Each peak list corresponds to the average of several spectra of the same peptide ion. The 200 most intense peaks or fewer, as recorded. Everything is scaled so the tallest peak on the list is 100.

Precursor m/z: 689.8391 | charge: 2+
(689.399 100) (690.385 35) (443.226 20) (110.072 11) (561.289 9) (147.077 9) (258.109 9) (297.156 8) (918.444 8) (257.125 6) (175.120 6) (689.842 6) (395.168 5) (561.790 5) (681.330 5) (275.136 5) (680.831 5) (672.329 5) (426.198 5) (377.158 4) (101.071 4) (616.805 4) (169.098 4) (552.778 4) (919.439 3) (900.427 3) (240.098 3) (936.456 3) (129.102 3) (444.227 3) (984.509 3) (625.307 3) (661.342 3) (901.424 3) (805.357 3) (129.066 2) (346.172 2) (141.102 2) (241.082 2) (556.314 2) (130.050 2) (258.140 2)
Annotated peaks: [(147.077, "y1"), (275.136, "y2"), (346.172, "y3"), (443.226, "y4"), (556.314, "y5"), (984.509, "y9"), (561.289, "y10++"), (258.109, "b2"), (395.168, "b3"), (936.456, "b8"), (552.778, "b10++"), (616.805, "b11++"), (129.066, "y1-H2O"), (130.050, "y1-NH3"), (257.125, "y2-H2O"), (426.198, "y4-NH3"), (240.098, "b2-H2O"), (241.082, "b2-NH3"), (377.158, "b3-H2O"), (805.357, "b7-H2O"), (918.444, "b8-H2O"), (680.831, "precursor-H2O++"), (681.330, "precursor-NH3++"), (689.842, "precursor++"), (141.102, "PA-CO internal"), (169.098, "PA internal"), (297.156, "PAQ internal"), (101.071, "immonium Q"), (110.072, "immonium H"), (444.227, "y4 13C"), (561.790, "y10++ 13C"), (919.439, "b8-H2O 13C")]
Interpretation: EQHGENKLPAQQ
Est. probability: 0.99
Modifications: none
Molecular formula: C57H91N19O21
Cleavages seen: 7 of 11
From protein: Magnesium-transporting ATPase, P-type 1 (mgtA, P0ABB8)
Residues: 74-85

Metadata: The sample was taken from Escherichia coli. MS/MS fragmentation: HCD.